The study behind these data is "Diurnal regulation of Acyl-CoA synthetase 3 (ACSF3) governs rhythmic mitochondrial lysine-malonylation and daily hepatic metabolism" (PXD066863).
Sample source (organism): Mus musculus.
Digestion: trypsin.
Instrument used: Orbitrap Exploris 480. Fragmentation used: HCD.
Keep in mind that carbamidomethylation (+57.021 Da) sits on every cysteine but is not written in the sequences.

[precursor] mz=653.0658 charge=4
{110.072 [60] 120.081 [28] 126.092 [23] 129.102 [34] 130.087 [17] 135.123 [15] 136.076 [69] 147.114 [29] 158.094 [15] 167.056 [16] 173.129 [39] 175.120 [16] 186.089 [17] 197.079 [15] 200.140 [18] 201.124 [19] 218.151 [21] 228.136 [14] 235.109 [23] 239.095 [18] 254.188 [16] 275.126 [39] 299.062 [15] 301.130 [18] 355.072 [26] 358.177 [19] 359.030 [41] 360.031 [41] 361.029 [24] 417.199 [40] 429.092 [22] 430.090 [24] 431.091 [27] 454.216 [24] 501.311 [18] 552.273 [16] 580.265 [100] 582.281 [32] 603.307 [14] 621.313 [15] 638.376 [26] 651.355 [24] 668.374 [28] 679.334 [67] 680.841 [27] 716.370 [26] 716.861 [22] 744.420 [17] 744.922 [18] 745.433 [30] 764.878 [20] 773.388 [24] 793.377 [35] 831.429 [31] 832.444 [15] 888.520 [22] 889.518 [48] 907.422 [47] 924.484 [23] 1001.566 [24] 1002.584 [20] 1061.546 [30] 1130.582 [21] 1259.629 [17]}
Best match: HHAAYVNNLNATEEK[+86.0004]YHEALAK
Match confidence: high
Modified residues: malonylation on K15; Chemical formula: C114H169N33O38; Calculated monoisotopic mass: 2608.2306 Da; Precursor mass error: +1.3 ppm; Explained intensity: 41%; Backbone bonds with an ion: 10 of 21; Observed mass: 2608.234 Da; Order taken from the database: L9-K15, H17-L20
Peak assignments:
mz,ion
147.114,y(1)
218.151,y(2)
668.374,y(6)
831.429,y(7)
275.126,b(2)
417.199,b(4)
580.265,b(5)
679.334,b(6)
793.377,b(7)
907.422,b(8)
454.216,b(8)++
129.102,y(1)-H2O
130.087,y(1)-NH3
200.140,y(2)-H2O
201.124,y(2)-NH3
651.355,y(6)-NH3
552.273,a(5)
110.072,imm. H
136.076,imm. Y